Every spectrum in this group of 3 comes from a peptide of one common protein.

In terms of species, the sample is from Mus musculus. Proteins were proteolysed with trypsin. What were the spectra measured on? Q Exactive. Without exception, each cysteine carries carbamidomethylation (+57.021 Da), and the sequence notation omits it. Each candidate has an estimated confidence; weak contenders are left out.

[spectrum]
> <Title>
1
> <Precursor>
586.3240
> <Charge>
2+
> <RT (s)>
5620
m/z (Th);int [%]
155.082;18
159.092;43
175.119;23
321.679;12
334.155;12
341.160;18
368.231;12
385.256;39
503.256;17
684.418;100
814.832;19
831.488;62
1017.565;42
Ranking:
  GPWFWIPLR (99%)
Fragment assignments: 155.082 = b_2, 159.092 = immonium W, 175.119 = y_1, 334.155 = internal-WF, 341.160 = b_3, 368.231 = y_3-NH3, 385.256 = y_3, 684.418 = y_5, 831.488 = y_6, 1017.565 = y_7

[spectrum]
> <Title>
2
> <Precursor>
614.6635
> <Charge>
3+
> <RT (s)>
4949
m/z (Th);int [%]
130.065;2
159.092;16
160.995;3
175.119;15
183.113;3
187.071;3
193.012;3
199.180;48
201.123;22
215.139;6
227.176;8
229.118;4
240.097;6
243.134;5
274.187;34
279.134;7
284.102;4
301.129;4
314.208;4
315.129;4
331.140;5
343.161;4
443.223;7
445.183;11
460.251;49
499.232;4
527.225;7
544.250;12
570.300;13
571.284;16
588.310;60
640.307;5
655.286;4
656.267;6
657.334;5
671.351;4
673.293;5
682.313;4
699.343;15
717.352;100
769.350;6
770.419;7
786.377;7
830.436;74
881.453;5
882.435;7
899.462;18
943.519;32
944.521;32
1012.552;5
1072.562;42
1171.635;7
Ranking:
  LISGWNVEILEQGEVR (99%)
Fragment assignments: 159.092 = immonium W, 175.119 = y_1, 183.113 = internal-IS-H2O, 187.071 = internal-GE, 199.180 = a_2, 201.123 = internal-IS, 215.139 = internal-EI-CO, 227.176 = b_2, 229.118 = internal-VE, 243.134 = internal-EI, 274.187 = y_2, 301.129 = internal-WN, 314.208 = b_3, 315.129 = internal-EQG, 331.140 = internal-SGW, 343.161 = internal-NVE, 443.223 = y_4-NH3, 445.183 = internal-SGWN, 460.251 = y_4, 570.300 = y_5-H2O, 571.284 = y_5-NH3, 588.310 = y_5, 671.351 = b_6, 699.343 = y_6-H2O, 717.352 = y_6, 770.419 = b_7, 830.436 = y_7, 881.453 = b_8-H2O, 882.435 = b_8-NH3, 899.462 = b_8, 943.519 = y_8, 944.521 = y_8 iso1, 1012.552 = b_9, 1072.562 = y_9, 1171.635 = y_10

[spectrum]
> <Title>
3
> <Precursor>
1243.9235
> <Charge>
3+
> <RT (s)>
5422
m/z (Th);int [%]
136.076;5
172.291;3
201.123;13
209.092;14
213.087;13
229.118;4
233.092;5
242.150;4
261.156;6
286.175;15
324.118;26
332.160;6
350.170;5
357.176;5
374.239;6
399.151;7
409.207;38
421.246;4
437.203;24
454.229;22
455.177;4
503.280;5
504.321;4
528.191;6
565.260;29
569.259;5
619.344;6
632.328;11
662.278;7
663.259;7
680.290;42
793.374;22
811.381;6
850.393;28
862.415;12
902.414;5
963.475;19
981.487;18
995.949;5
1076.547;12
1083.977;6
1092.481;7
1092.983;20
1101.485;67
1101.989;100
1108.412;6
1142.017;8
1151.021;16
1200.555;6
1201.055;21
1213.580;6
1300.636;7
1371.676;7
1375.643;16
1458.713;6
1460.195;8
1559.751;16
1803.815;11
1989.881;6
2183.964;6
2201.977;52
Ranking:
  EPDLQDLGIYSVVVPDADEDTSASHTLTEEELNK (99%)
Fragment assignments: 136.076 = immonium Y, 201.123 = internal-DL-CO, 209.092 = b_2-H2O, 213.087 = internal-PD, 229.118 = internal-DL, 242.150 = internal-LQ, 261.156 = y_2, 286.175 = internal-SVV, 324.118 = b_3-H2O, 332.160 = internal-YSV-H2O, 350.170 = internal-YSV, 357.176 = internal-DLQ, 374.239 = y_3, 399.151 = internal-PDAD, 437.203 = b_4-H2O, 454.229 = internal-PDLQ, 503.280 = y_4, 528.191 = internal-PDADE, 565.260 = b_5-H2O, 569.259 = internal-PDLQD, 632.328 = y_5, 680.290 = b_6-H2O, 793.374 = b_7-H2O, 811.381 = b_7, 850.393 = b_8-H2O, 862.415 = y_7, 902.414 = y_16^2+, 963.475 = b_9-H2O, 981.487 = b_9, 1076.547 = y_9, 1092.481 = y_20-H2O^2+, 1092.983 = y_20-NH3^2+, 1101.485 = y_20^2+, 1101.989 = y_20^2+ iso1, 1142.017 = y_21-H2O^2+, 1151.021 = y_21^2+, 1200.555 = y_22^2+, 1213.580 = b_11-H2O, 1300.636 = y_11, 1371.676 = y_12, 1458.713 = y_13, 1460.195 = y_27^2+, 1559.751 = y_14, 1803.815 = y_16, 1989.881 = y_18, 2183.964 = y_20-H2O, 2201.977 = y_20

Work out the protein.
Myomesin-3 (Myom3, A2ABU4).

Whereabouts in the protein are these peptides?
GPWFWIPLR (153-161), EPDLQDLGIYSVVVPDADEDTSASHTLTEEELNK (962-995), LISGWNVEILEQGEVR (1010-1025).

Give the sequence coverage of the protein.
59 of 1439 residues covered (4%).